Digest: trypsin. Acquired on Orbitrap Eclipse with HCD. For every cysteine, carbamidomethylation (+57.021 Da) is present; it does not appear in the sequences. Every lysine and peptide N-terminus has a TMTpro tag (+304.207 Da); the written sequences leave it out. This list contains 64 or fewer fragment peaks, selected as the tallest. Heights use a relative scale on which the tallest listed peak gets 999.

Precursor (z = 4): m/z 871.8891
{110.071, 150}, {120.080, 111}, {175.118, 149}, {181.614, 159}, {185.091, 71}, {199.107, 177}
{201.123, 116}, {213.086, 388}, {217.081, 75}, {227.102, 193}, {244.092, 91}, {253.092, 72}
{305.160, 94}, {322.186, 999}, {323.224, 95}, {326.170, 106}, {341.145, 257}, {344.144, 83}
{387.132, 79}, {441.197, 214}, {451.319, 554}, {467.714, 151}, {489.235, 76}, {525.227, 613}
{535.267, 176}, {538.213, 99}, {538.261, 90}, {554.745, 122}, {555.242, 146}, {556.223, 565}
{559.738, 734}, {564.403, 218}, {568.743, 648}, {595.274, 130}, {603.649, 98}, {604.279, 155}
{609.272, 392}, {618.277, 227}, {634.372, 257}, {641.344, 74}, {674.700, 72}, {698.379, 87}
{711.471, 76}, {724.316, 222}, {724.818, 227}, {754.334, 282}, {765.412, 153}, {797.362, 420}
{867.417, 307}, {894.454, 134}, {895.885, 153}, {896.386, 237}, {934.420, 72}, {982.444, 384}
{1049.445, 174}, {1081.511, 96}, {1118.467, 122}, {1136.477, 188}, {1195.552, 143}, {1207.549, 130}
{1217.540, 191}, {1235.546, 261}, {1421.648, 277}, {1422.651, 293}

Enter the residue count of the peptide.
The peptide is 27 residues long.

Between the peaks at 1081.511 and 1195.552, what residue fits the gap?
The separation is 114.041, consistent with asparagine (N) at residue mass 114.043.

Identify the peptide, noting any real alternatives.
DDFDHDSVPDIDDICPENVDISETDFR, almost certain, 99%

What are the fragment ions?
175.118 y1 +R
322.186 y2 +F
538.261 y4 +TD
754.334 y6 +SE
867.417 y7 +I
982.444 y8 +D
1081.511 y9 +V
1195.552 y10 +N
1421.648 y12 +PE
535.267 b2 +DD
797.362 b4 +FD
934.420 b5 +H
467.714 b5^2
1049.445 b6 +D
525.227 b6^2
1136.477 b7 +S
568.743 b7^2
1235.546 b8 +V
618.277 b8^2
724.316 b10^2 +PD
895.885 b13^2 +IDD
305.160 y2-17
896.386 y15-18^2
1118.467 b7-18
559.738 b7-18^2
1217.540 b8-18
609.272 b8-18^2
1207.549 a8
185.091 internal PD-28
199.107 internal PE-28
201.123 internal IS
213.086 internal PD
217.081 internal SE
227.102 internal PE
244.092 internal EN
253.092 internal DH
326.170 internal PDI
341.145 internal PEN
344.144 internal DID
387.132 internal CPE
441.197 internal PDID
555.242 internal PENVD
556.223 internal PDIDD
110.071 imm(H)
120.080 imm(F)
724.818 b10^2 M+1
1422.651 y12 M+1

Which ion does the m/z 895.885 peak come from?
At m/z 895.885 the ion is b13^2, which denotes the first 13 residues (DDFDHDSVPDIDD), charge 2+.

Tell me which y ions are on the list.
y1, y2, y4, y6, y7, y8, y9, y10 and y12.

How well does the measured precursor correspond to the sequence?
By calculation the m/z is 871.8878, which means an error of +1.5 ppm.

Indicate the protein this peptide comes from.
Thrombospondin-1 (THBS1, P07996), residues 932 to 958.